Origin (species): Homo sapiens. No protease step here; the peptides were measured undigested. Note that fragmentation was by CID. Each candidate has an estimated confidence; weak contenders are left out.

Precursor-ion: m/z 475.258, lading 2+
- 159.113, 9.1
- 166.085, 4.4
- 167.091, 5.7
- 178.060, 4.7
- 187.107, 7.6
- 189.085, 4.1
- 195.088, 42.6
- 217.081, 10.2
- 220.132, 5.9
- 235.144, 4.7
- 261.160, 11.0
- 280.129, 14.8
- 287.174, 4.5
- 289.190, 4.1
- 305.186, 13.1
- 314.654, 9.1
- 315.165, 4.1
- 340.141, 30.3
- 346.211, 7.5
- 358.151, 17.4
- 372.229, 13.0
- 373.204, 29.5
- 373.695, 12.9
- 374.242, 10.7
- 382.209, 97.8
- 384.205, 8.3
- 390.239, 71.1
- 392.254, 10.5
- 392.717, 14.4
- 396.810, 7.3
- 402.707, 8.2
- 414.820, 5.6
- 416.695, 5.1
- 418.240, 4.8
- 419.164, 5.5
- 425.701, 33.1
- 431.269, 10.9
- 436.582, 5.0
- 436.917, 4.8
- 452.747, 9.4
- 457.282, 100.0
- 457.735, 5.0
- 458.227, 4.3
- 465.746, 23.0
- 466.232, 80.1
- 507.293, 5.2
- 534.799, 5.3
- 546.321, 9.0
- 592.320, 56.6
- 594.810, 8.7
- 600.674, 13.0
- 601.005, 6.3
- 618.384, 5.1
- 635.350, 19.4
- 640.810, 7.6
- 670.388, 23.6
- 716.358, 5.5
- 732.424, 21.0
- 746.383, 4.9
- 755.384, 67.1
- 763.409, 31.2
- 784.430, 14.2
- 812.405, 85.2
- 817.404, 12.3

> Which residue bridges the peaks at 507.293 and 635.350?
The difference is 128.057, which corresponds to glutamine (Q), residue mass 128.059.

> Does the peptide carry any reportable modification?
Negative.

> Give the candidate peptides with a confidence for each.
#1 SVQQKVNF [near certain]

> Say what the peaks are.
y6^2+ = 382.209 | y6 = 763.409 | b6 = 670.388 | y5 = 635.350 | y2 = 280.129 | b7^2+ = 392.717 | b7 = 784.430 | y6-NH3^2+ = 373.695 | a2 = 159.113 | b7-NH3^2+ = 384.205 | b2 = 187.107 | y4 = 507.293 | y6-NH3 = 746.383 | a3 = 287.174 | y1 = 166.085 | b3 = 315.165

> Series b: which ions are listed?
b2, b3, b6 and b7.

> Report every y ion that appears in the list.
y1, y2, y4, y5 and y6.

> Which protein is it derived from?
Torsin-1A-interacting protein 1 (TOR1AIP1, Q5JTV8), residues 207 to 214.